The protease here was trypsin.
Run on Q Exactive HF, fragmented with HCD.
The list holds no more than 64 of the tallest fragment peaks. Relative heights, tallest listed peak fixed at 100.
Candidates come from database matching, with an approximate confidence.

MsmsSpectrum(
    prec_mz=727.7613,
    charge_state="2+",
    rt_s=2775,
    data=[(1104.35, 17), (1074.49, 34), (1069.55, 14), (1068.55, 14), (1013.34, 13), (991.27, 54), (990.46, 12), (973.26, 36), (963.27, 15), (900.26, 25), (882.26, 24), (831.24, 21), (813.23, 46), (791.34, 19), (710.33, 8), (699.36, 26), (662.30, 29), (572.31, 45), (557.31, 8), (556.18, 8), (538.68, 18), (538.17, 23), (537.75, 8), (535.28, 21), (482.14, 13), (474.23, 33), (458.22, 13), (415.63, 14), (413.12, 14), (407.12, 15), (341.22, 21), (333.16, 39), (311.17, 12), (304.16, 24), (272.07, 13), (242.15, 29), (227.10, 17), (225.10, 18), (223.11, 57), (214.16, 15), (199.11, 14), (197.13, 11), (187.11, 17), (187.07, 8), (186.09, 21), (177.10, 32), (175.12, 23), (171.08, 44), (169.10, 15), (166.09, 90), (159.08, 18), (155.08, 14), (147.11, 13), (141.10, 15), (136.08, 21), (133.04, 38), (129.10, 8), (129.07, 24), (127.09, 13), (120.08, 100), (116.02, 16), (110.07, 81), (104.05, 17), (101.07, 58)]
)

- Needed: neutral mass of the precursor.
  Multiplying (m/z − 1.00728) by 2 gives a neutral mass of 1453.508 Da.

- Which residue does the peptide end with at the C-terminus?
  Phenylalanine, symbol F.

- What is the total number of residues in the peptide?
  The peptide has 11 residues.

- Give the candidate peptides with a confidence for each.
  EC[Carbamidomethyl]EHC[Carbamidomethyl]DC[Carbamidomethyl]LQGF
Probability: 99%

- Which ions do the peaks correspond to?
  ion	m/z
imm(Q)	101.07
imm(H)	110.07
imm(F)	120.08
imm(C(cam))	133.04
y1	166.09
y2	223.11
b2-H2O	272.07
y3-H2O	333.16
b6-H2O++	407.12
int. HC[Carbamidomethyl]D	413.12
b4-H2O	538.17
b4	556.18
b6-H2O	813.23
b6	831.24
a7	963.27
b7-H2O	973.26
b7	991.27
b8	1104.35

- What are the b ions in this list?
  b4, b6, b7 and b8.

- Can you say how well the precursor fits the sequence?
  Taking 727.7603 as the calculated m/z, the error equals +1.4 ppm.

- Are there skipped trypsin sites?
  No.

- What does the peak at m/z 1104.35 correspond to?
  Peak m/z 1104.35 -> b8: the first 8 residues (ECEHCDCL), charge 1+.